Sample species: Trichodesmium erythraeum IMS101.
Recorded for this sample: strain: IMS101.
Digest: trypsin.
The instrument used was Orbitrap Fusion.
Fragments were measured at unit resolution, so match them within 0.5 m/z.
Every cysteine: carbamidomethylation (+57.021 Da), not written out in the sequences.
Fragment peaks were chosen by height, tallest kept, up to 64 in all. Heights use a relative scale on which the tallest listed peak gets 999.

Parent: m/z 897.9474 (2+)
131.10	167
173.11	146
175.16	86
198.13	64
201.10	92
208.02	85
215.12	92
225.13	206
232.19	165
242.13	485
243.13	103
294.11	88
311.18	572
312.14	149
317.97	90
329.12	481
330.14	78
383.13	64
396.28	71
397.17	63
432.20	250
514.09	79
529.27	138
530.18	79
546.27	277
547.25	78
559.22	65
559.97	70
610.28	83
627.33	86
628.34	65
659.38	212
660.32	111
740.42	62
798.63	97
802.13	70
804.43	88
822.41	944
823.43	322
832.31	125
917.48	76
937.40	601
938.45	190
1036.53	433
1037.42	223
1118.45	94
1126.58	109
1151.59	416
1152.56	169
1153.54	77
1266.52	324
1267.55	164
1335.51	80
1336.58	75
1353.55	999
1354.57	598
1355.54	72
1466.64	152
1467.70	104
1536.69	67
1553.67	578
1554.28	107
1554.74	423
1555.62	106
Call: IQSISDDVDYLNSIGR
Confidence: very strong
Alternative assignments: none
Chemical formula: C76H123N21O29
Theoretical neutral mass: 1793.8796 Da
Cleavages seen: 13 of 15
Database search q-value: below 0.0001
Measured neutral mass: 1793.880 Da
Stretches of unproven order: I1-Q2, S13-I14
Matched peaks:
131.10	167 [?]
173.11	146 [?]
175.16	86 [y1]
198.13	64 [?]
201.10	92 [?]
208.02	85 [?]
215.12	92 [y2-NH3]
225.13	206 [b2-NH3]
232.19	165 [y2]
242.13	485 [b2]
243.13	103 [?]
294.11	88 [?]
311.18	572 [b3-H2O]
312.14	149 [?]
317.97	90 [?]
329.12	481 [b3]
330.14	78 [?]
383.13	64 [?]
396.28	71 [?]
397.17	63 [?]
432.20	250 [y4]
514.09	79 [?]
529.27	138 [b5]
530.18	79 [?]
546.27	277 [y5]
547.25	78 [y5 13C]
559.22	65 [?]
559.97	70 [?]
610.28	83 [?]
627.33	86 [b6-NH3]
628.34	65 [?]
659.38	212 [y6]
660.32	111 [y6 13C]
740.42	62 [?]
798.63	97 [?]
802.13	70 [?]
804.43	88 [y7-H2O]
822.41	944 [y7]
823.43	322 [y7 13C]
832.31	125 [y15-H2O^2+]
917.48	76 [?]
937.40	601 [y8]
938.45	190 [y8 13C]
1036.53	433 [y9]
1037.42	223 [y9 13C]
1118.45	94 [b10-H2O]
1126.58	109 [?]
1151.59	416 [y10]
1152.56	169 [y10 13C]
1153.54	77 [?]
1266.52	324 [y11]
1267.55	164 [y11 13C]
1335.51	80 [?]
1336.58	75 [?]
1353.55	999 [y12]
1354.57	598 [y12 13C]
1355.54	72 [?]
1466.64	152 [y13]
1467.70	104 [y13 13C]
1536.69	67 [y14-NH3]
1553.67	578 [y14]
1554.28	107 [?]
1554.74	423 [?]
1555.62	106 [?]